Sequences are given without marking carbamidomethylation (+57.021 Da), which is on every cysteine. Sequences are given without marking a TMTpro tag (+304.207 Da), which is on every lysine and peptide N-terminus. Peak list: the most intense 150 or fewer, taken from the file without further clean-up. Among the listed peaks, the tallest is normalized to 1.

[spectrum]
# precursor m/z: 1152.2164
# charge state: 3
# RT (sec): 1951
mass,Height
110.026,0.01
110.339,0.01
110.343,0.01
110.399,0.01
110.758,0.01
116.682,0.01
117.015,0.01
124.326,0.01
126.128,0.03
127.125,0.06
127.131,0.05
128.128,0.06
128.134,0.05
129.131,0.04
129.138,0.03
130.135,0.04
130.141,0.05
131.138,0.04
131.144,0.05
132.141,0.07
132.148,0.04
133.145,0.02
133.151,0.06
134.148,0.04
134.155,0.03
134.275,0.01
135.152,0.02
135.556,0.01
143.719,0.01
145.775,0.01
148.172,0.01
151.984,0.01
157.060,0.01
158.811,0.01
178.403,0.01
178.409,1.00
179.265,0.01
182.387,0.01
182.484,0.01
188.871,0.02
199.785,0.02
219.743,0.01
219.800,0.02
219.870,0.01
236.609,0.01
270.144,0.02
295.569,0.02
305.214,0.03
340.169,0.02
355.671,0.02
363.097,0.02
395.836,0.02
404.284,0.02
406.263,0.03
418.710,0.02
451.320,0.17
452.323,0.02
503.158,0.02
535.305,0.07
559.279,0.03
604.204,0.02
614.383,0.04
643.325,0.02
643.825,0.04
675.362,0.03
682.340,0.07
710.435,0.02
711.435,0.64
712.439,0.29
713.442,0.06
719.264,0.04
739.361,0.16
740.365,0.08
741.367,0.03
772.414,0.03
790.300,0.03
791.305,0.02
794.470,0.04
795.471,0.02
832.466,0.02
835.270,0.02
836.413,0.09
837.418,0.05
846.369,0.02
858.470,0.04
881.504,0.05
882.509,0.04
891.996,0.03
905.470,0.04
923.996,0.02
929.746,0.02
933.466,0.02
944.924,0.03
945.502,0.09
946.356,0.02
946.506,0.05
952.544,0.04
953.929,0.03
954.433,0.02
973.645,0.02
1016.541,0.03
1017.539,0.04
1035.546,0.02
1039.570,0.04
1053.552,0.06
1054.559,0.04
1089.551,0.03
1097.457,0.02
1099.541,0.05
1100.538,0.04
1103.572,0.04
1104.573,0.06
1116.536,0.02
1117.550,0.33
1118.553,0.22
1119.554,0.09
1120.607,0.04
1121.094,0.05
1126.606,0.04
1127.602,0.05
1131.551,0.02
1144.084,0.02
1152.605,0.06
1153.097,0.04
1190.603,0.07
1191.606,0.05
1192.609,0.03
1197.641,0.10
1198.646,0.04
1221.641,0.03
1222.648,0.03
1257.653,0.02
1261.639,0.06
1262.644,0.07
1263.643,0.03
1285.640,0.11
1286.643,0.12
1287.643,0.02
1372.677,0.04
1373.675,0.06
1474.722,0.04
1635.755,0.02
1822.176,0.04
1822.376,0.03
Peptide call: TEM(ox)GPPPSPASTCSDASSIASSASM(ox)PYK, 0.99
Chemical formula: C132[13C]14H234N32[15N]4O53S3
Explained intensity: 68%
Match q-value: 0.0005
Taxon: Homo sapiens
Measured neutral mass: 3453.627 Da
Peak assignments:
711.435 → y3
1117.550 → b8
712.439 → y3 iso1
1118.553 → b8 iso1
451.320 → y1
739.361 → b4
1286.643 → b10 iso1
1285.640 → b10
1197.641 → y9-CH4SO
1119.554 → b8 iso2
945.502 → y5
836.413 → b5
740.365 → b4 iso1
682.340 → b3
1262.644 → y9 iso1
1190.603 → y8
132.141 → tag reporter
535.305 → b2
133.151 → tag reporter
1261.639 → y9
713.442 → y3 iso2
127.125 → tag reporter
128.128 → tag reporter
1373.675 → b11 iso1
1053.552 → b8-CH4SO
1099.541 → b8-H2O
1191.606 → y8 iso1
1127.602 → y8-CH4SO iso1
946.506 → y5 iso1
131.144 → tag reporter
881.504 → y5-CH4SO
128.134 → tag reporter
127.131 → tag reporter
130.141 → tag reporter
837.418 → b5 iso1
1103.572 → y7
1126.606 → y8-CH4SO
614.383 → y2
132.148 → tag reporter
1054.559 → b8-CH4SO iso1
882.509 → y5-CH4SO iso1
794.470 → y4-CH4SO
858.470 → y4
1039.570 → y7-CH4SO
1100.538 → b8-H2O iso1
952.544 → y6-CH4SO
1198.646 → y9-CH4SO iso1
134.148 → tag reporter
131.138 → tag reporter
129.131 → tag reporter
1372.677 → b11
905.470 → a6
130.135 → tag reporter
129.138 → tag reporter
675.362 → b4-CH4SO
134.155 → tag reporter
741.367 → b4 iso2
305.214 → cleaved tag
772.414 → b5-CH4SO
1016.541 → y6
1263.643 → y9 iso2
1089.551 → a8
1221.641 → b10-CH4SO
1222.648 → b10-CH4SO iso1
406.263 → b1
126.128 → tag reporter
1192.609 → y8 iso2
1257.653 → a10
363.097 → int(CSD)
1287.643 → b10 iso2
133.145 → tag reporter
452.323 → y1 iso1
933.466 → b6
795.471 → y4-CH4SO iso1
135.152 → tag reporter

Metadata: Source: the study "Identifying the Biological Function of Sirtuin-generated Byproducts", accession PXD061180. Organism: Homo sapiens. Conditions of this sample: strain: HCT116; material: cell lysate; extract: soluble fraction after 48-58 °C heat gradient; multiplexed treatments: water control, O-acetyl-ADP-ribose, ADP-ribose, nicotinamide, NAD, AMP (1 mM each). Proteins were subjected to digestion with trypsin. Instrument and fragmentation method: Orbitrap Fusion Lumos, HCD.